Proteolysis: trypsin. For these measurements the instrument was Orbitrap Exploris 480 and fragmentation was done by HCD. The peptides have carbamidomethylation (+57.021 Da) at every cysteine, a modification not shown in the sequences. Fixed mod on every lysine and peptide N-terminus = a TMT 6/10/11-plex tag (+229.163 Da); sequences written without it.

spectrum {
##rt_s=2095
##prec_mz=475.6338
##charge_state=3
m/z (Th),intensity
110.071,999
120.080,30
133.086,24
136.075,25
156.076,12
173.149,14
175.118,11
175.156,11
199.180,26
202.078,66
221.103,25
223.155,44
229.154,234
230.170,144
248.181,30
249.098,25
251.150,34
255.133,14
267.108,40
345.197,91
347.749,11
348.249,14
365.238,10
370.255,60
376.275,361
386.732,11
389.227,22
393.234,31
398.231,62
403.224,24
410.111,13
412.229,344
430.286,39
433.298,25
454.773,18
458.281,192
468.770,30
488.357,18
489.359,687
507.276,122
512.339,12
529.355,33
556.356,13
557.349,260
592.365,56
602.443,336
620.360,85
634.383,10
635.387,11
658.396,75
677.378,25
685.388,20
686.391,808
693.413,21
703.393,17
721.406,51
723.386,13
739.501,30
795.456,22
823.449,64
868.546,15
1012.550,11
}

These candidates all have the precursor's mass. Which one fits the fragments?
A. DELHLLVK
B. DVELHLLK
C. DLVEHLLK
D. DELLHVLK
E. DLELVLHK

Selected: C, DLVEHLLK.

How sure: 99%
Peaks accounted for:
- 376.275: y1+
- 489.359: y2+
- 602.443: y3+
- 739.501: y4+
- 370.255: y4++
- 868.546: y5+
- 345.197: b1+
- 458.281: b2+
- 557.349: b3+
- 686.391: b4+
- 823.449: b5+
- 412.229: b5++
- 468.770: b6++
- 403.224: b5-H2O++
- 430.286: a2+
- 529.355: a3+
- 658.396: a4+
- 795.456: a5+
- 223.155: int. HL-CO
- 249.098: int. EH-H2O
- 251.150: int. HL
- 267.108: int. EH
- 110.071: imm(H)
- 230.170: tag ion